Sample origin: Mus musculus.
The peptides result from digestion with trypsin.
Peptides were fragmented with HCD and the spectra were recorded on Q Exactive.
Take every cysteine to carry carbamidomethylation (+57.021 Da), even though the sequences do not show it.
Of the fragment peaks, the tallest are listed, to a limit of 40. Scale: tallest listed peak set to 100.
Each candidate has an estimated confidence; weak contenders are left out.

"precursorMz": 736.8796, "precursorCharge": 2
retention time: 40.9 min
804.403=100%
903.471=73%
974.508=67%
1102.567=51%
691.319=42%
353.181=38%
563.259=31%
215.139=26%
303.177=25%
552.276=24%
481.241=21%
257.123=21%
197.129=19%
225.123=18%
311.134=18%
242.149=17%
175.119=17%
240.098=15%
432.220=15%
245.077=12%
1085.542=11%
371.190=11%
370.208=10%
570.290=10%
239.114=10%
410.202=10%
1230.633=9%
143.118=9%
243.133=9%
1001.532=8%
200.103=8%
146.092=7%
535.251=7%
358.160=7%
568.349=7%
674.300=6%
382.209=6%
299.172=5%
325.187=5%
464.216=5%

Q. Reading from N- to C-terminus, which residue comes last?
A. Residue: arginine (R).

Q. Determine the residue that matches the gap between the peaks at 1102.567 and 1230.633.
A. Measured gap 128.066 versus residue mass 128.059: a match to glutamine (Q).

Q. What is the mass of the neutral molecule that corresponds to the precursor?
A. Take the m/z, subtract 1.00728, multiply what remains by 2, and you get 1471.745 Da.

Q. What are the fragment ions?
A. y6 (804.40), y7 (903.47), y8 (974.51), y9 (1102.57), y5 (691.32), b3-H2O (353.18), y4 (563.26), a2 (215.14), y2 (303.18), b5-H2O (552.28), b4-H2O (481.24), internal-QQ (257.12), b2-H2O (225.12), internal-LQ (242.15), y1 (175.12), y3 (432.22), y9-NH3 (1085.54), b3 (371.19), internal-LQQ (370.21), b5 (570.29), y10 (1230.63), b2 (243.13), internal-QA (200.10), internal-QAV (299.17)

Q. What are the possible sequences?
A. ELQQAVLQMEQR
Certainty: 99%
Competing matches: n/a

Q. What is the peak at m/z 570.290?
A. That's b5 at m/z 570.290, in other words the first 5 residues (ELQQA), charge 1+.